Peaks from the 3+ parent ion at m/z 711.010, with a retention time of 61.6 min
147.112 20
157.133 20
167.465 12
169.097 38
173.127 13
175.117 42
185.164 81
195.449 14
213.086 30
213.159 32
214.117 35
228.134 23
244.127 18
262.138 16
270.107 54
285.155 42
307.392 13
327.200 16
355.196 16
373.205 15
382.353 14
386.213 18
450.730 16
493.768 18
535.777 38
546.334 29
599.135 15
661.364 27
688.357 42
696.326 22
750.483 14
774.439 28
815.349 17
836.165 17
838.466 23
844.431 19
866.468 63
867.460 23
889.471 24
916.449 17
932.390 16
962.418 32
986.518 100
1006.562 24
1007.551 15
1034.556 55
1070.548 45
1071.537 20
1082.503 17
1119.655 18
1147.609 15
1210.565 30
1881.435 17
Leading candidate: YHHTFEFVPGDIGGQAIDK, 90%
Chemical formula: C98H139N25O29
Intensity explained: 16%
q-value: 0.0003
From protein: 3-isopropylmalate dehydrogenase (leuB, A0A0K2G8M7)
Location: 32-50
Taxon: Nitrospira moscoviensis
Order not shown by the fragments: Y1-E6, P9-I12, G13-I17
Peak annotations: y1 +K = 147.11, y2 +D = 262.14, y7 = 688.36, y11 = 1070.55, y11^2 = 535.78, b6 = 815.35, b7 +F = 962.42, y2-18 = 244.13

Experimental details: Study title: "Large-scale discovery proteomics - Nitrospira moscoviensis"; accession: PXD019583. The sample comes from Nitrospira moscoviensis. Experimental condition: run type: fraction series; strain: M-1; genome: NZ_CP011801.1; material: cells; medium: NOB mineral salts medium with nitrite; setting: membrane bioreactor, steady state; extract: soluble protein fraction, high pH reversed-phase fractionated; fraction: high pH fraction 5. The digestion used trypsin. Acquisition instrument: Q Exactive.